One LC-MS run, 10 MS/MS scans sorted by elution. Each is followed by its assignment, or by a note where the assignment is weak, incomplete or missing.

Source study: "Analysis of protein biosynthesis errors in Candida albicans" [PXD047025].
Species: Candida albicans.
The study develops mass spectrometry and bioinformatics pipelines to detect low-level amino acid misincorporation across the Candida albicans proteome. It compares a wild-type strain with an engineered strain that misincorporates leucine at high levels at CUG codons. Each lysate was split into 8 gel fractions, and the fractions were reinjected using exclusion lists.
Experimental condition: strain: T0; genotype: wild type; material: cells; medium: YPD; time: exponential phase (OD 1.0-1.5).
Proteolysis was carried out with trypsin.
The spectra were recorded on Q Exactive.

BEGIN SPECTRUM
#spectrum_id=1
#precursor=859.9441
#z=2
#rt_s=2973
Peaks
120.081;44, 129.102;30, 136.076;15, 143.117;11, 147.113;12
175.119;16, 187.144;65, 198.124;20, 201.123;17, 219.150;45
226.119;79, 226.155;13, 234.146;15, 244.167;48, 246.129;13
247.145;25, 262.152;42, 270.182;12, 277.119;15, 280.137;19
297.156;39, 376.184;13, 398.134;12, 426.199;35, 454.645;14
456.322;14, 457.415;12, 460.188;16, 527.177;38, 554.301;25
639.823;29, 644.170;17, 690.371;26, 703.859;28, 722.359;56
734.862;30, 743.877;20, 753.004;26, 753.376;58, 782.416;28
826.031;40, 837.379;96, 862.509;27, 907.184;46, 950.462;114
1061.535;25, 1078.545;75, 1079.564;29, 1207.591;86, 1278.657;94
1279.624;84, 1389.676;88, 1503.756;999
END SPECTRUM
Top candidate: TIPQAEKLDSMLESR selected as M+1, 0.99
Modified residues: none
Formula: C72H124N20O26S
Explained intensity: 69%
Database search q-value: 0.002
Neutral mass: 1717.874 Da (M+1 peak)
Order taken from the database: T1-I2, S10-E13
Peak labels: y1 175.12 | a2 187.14 | internal PQ-CO 198.12 | internal PQ 226.12 | y2 262.15 | internal PQA 297.16 | internal PQAE 426.20 | y11++ 639.82 | y12++ 703.86 | y6 722.36 | y13-NH3++ 743.88 | y7 837.38 | y8 950.46 | y9-NH3 1061.54 | y9 1078.55 | y10 1207.59 | y11 1278.66 | y12-NH3 1389.68 | y13 1503.76

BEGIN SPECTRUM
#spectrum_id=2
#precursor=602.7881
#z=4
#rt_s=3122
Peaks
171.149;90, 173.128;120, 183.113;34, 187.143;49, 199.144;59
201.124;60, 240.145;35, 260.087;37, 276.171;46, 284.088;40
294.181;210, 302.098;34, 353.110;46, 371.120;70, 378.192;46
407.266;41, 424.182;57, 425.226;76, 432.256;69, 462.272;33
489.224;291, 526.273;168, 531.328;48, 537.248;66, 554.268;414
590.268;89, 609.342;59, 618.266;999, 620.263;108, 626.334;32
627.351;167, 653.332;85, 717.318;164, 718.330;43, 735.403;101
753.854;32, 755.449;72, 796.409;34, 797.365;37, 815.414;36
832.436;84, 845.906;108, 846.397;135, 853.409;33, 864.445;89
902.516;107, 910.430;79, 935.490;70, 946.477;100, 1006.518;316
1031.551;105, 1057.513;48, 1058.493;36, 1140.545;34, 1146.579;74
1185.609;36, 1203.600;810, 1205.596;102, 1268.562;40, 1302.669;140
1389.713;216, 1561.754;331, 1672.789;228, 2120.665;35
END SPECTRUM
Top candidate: RM[Oxidation]GQEVEGDSVGDEFKGYIFK selected as M+1, 0.99
Modified residues: oxidation on M2
Formula: C105H159N27O36S
Explained intensity: 62%
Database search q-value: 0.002
Neutral mass: 2407.123 Da (M+1 peak)
Order taken from the database: R1-Q4, G8-D9, G17-Y18, F20-K21
Peak labels: b2-CH4SO 240.15 | internal GDS 260.09 | y2-H2O 276.17 | internal EGD-H2O 284.09 | y2 294.18 | internal EGD 302.10 | y3 407.27 | b4-CH4SO 425.23 | internal KGYI 462.27 | b4 489.22 | b5-CH4SO 554.27 | a5 590.27 | b5 618.27 | y5 627.35 | y6 755.45 | y15++ 845.91 | y7 902.52 | y8 1031.55 | y9 1146.58 | y10-H2O 1185.61 | y10 1203.60 | y11 1302.67 | y12 1389.71 | y14 1561.75 | y15-H2O 1672.79

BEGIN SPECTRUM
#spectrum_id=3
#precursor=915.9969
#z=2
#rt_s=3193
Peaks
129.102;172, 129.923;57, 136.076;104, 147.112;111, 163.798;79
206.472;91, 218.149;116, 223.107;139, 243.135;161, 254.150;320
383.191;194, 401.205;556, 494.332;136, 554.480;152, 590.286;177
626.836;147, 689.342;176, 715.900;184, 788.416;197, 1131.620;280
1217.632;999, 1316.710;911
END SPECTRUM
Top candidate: GTIEIVSDVKVVEQDAK selected as M+1, 0.99
Modified residues: none
Formula: C79H136N20O29
Explained intensity: 75%
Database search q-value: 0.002
Neutral mass: 1829.979 Da (M+1 peak)
Order taken from the database: G1-E4, S7-K10, E13-D15
Peak labels: y1-H2O 129.10 | y1 147.11 | y2 218.15 | internal IE 243.14 | b3-H2O 254.15 | b4-H2O 383.19 | b4 401.21 | y5 590.29 | y6 689.34 | y7 788.42 | y11 1217.63 | y12 1316.71

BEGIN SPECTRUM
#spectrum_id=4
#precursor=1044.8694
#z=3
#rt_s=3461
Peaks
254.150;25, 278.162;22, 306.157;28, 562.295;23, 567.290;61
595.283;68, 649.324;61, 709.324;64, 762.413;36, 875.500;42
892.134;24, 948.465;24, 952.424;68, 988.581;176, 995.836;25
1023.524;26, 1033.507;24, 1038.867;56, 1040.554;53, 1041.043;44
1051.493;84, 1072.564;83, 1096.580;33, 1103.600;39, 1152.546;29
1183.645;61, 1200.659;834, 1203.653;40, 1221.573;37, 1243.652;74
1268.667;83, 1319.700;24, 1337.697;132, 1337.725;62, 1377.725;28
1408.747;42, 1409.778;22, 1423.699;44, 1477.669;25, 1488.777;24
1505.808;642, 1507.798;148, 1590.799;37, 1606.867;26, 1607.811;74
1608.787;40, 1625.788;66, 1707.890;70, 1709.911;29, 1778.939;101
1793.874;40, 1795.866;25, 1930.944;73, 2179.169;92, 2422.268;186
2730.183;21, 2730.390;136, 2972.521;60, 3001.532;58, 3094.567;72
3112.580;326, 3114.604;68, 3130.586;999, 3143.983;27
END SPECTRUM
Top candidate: GTLEGHNGWVTSLATTPAHPDLLLSGSRDK selected as M+2, 0.99
Modified residues: none
Formula: C136H216N40O45
Explained intensity: 75%
Neutral mass: 3131.586 Da (M+2 peak)
Order taken from the database: G1-T2, L3-E4, G5-H6, G8-W9, S12-L13, G26-K30
Peak labels: b3-H2O 254.15 | internal PAH 306.16 | y5 562.30 | a6 567.29 | b6 595.28 | y6 649.32 | b7 709.32 | y7 762.41 | y8 875.50 | b9 952.42 | y9 988.58 | y20++ 1040.55 | b10 1051.49 | y10 1103.60 | b11 1152.55 | y11-NH3 1183.65 | y11 1200.66 | b12-H2O 1221.57 | y24++ 1268.67 | y12-H2O 1319.70 | y12 1337.73 | y13 1408.75 | b14 1423.70 | y14-NH3 1488.78 | y14 1505.81 | y15 1606.87 | b16-NH3 1608.79 | b16 1625.79 | y16 1707.89 | y17 1778.94 | b18 1793.87 | b19 1930.94 | y21 2179.17 | y23 2422.27 | y26 2730.39 | y28 2972.52 | parent 3130.59

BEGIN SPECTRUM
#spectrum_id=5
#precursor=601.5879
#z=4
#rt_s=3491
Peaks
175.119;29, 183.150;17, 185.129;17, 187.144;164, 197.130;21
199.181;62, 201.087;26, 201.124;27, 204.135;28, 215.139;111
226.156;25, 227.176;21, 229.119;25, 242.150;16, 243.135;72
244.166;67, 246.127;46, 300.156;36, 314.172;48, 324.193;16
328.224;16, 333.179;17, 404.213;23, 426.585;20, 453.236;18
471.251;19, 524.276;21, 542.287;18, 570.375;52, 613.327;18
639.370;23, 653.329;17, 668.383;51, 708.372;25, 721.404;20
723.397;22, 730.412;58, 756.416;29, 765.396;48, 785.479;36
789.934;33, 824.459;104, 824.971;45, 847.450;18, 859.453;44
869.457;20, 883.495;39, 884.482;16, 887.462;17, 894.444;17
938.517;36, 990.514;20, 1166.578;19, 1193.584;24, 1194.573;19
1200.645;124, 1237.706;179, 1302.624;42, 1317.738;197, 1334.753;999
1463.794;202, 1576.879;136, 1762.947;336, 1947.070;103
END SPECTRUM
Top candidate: TLLEAIDAIEPPTRPTDK[Carbamidomethyl]PLR, 0.65
Neutral mass: 2402.322 Da
Peak labels: y1 175.12 | internal AI 185.13 | a2 187.14 | b2-H2O 197.13 | internal LL-CO 199.18 | internal EA 201.09 | internal ID-CO 201.12 | b2 215.14 | internal LL 227.18 | internal ID 229.12 | internal LE 243.14 | internal AID 300.16 | internal LEA 314.17 | b3 328.22 | y4 570.38 | y5-NH3 668.38 | y12-H2O++ 723.40 | y19+++ 730.41 | b7 756.42 | y14++ 824.46 | y7 883.50 | y16++ 938.52 | y10 1237.71 | y11-NH3 1317.74 | y11 1334.75 | y12 1463.79 | y13 1576.88 | y15 1762.95 | y17 1947.07

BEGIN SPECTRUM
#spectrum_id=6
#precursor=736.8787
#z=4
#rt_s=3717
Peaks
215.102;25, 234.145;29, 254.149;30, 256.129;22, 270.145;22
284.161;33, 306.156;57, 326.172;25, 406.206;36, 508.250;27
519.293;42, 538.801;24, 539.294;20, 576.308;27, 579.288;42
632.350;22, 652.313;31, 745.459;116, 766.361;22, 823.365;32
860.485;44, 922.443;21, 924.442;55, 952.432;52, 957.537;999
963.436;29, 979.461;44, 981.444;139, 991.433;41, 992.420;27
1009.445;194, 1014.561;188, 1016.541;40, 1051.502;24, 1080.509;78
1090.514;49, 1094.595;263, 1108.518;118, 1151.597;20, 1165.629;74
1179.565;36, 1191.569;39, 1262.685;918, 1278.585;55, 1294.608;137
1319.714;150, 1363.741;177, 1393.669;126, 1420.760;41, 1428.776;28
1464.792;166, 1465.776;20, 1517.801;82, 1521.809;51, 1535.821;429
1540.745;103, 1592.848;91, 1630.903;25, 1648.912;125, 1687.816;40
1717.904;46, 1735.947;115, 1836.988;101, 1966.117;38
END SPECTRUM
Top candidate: GTLEGH[Carbamidomethyl]NGWVTSLATTPAHPDLLLSGSR, 0.45; or GTLE[Carbamidomethyl]GHNGWVTSLATTPAHPDLLLSGSR, 0.25
The peaks do not settle the modification site.
Neutral mass: 2943.486 Da
Peak labels for the first candidate: b3-H2O 254.15 | internal TPA 270.15 | internal PAH 306.16 | internal PDL 326.17 | y4 406.21 | y5 519.29 | y10-H2O++ 538.80 | y10-NH3++ 539.29 | b6 652.31 | y7 745.46 | b7 766.36 | b8 823.37 | y8 860.49 | y9 957.54 | b9-H2O 991.43 | b9-NH3 992.42 | b9 1009.45 | b10-H2O 1090.51 | y10 1094.60 | b10 1108.52 | y11 1165.63 | b11-H2O 1191.57 | y12 1262.69 | b12-H2O 1278.59 | y13 1363.74 | y14 1464.79 | y15-H2O 1517.80 | y15 1535.82 | y16-H2O 1630.90 | y16 1648.91 | y17-H2O 1717.90 | y17 1735.95 | y18 1836.99

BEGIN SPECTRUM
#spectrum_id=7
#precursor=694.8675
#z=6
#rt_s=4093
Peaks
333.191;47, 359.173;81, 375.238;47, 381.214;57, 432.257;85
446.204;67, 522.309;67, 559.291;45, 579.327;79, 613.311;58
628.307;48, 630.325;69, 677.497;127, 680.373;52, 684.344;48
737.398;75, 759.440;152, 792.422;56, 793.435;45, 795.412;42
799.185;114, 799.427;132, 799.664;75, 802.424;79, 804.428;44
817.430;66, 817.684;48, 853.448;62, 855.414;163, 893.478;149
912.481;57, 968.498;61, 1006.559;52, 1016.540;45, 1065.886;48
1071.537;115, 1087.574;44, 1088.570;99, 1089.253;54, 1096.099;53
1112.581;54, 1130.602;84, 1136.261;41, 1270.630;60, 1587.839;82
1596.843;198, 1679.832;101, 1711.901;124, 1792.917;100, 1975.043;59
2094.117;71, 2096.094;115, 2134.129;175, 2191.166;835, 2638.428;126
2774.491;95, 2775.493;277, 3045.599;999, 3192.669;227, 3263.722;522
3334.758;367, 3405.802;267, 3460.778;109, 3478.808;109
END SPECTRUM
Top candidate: ISPNFSIAAAFGNVHGVYKPGNVQLRPEILGDH[Carbamidomethyl]QVYAK, 0.35
Neutral mass: 4163.161 Da
Peak labels: internal PNF 359.17 | y3 381.21 | internal SPNF 446.20 | b5 559.29 | b6-H2O 628.31 | internal PNFSIA 630.33 | y6 802.42 | y15++ 912.48 | y9 1087.57 | y29+++ 1088.57 | y19++ 1096.10 | b22-H2O++ 1112.58 | y28-H2O++ 1587.84 | y28++ 1596.84 | y18 2094.12 | y19 2191.17 | y23 2638.43 | y24 2775.49 | y27 3045.60 | y28 3192.67 | y29 3263.72 | y30 3334.76 | y31 3405.80

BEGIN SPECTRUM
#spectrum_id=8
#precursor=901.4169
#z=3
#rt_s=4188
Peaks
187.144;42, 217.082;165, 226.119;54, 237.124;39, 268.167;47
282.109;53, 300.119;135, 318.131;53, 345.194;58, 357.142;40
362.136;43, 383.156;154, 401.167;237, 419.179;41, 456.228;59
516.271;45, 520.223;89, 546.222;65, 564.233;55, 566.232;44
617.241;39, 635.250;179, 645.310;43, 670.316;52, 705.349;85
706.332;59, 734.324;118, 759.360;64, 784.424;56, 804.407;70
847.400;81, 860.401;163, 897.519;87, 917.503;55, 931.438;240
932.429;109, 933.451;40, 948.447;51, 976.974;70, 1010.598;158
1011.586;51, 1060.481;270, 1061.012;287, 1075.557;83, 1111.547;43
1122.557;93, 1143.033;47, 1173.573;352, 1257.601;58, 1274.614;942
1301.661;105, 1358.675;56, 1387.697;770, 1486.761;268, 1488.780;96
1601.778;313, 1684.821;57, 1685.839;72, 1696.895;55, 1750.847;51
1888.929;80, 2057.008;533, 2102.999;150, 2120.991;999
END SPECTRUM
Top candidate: TDTTYPAGFM[Oxidation]DVITLEATNEH[Carbamidomethyl]FR, 0.70
Neutral mass: 2701.229 Da
Peak labels: b2 217.08 | internal PAG 226.12 | b3-H2O 300.12 | b3 318.13 | internal M[Oxidation]DV 362.14 | b4-H2O 401.17 | b4 419.18 | y3 516.27 | internal PAGFM[Oxidation] 520.22 | b5-H2O 564.23 | internal PAGFM[Oxidation]D 635.25 | y4 645.31 | y5 759.36 | y6 860.40 | y7 931.44 | y15++ 948.45 | y16++ 976.97 | y8 1060.48 | y18++ 1061.01 | y9 1173.57 | y10-NH3 1257.60 | y10 1274.61 | y11 1387.70 | y12 1486.76 | y13 1601.78 | y14-CH4SO 1684.82 | y14-CH4SO iso1 1685.84 | y16-CH4SO 1888.93 | y18-CH4SO 2057.01 | y18-H2O 2103.00 | y18 2120.99

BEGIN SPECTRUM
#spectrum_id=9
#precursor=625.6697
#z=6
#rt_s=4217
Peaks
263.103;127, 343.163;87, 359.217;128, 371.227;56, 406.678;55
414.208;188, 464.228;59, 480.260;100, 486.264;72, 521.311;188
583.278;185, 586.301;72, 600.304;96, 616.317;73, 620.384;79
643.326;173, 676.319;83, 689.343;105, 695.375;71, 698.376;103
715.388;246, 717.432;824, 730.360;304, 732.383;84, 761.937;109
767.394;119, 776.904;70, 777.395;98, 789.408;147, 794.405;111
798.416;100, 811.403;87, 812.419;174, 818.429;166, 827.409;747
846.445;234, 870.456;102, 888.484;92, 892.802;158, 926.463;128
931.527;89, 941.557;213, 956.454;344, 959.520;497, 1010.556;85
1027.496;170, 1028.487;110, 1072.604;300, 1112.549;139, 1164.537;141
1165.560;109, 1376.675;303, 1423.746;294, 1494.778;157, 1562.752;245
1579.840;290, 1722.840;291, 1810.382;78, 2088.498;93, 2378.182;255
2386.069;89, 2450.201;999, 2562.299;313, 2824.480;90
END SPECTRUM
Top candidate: LMSRPFGVALLIAGVDKEKGPQLYHAEPSGTFYR selected as M+1, 0.85
Modified residues: none
Formula: C172H267N45O47S
Explained intensity: 43%
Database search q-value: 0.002
Neutral mass: 3747.975 Da (M+1 peak)
Order taken from the database: L1-F6, A13-K19, G20-Y24, T31-R34
Peak labels: internal AGVD 343.16 | y7++ 414.21 | b9++ 480.26 | y4 586.30 | y5 643.33 | y6 730.36 | b6 732.38 | b7 789.41 | y7 827.41 | b8-H2O 870.46 | b8 888.48 | y24+++ 892.80 | b26+++ 931.53 | y8 956.45 | b9 959.52 | y9 1027.50 | b10 1072.60 | y10 1164.54 | y15 1722.84 | y22 2450.20

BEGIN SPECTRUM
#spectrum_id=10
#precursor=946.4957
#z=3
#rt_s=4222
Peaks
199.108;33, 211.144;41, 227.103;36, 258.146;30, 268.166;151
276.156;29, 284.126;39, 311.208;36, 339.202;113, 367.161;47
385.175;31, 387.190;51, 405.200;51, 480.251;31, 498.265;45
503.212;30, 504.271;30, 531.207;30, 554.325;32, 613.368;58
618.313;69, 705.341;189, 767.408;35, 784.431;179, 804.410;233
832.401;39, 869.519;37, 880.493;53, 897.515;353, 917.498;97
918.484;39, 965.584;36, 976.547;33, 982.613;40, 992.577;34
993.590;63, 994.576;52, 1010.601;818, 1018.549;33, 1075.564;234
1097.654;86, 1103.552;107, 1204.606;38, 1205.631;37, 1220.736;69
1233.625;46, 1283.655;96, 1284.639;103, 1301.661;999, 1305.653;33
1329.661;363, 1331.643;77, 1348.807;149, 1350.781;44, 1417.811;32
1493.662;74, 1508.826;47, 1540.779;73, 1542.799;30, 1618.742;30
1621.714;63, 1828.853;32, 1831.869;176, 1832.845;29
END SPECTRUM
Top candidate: no confident match
Neutral mass: 2836.465 Da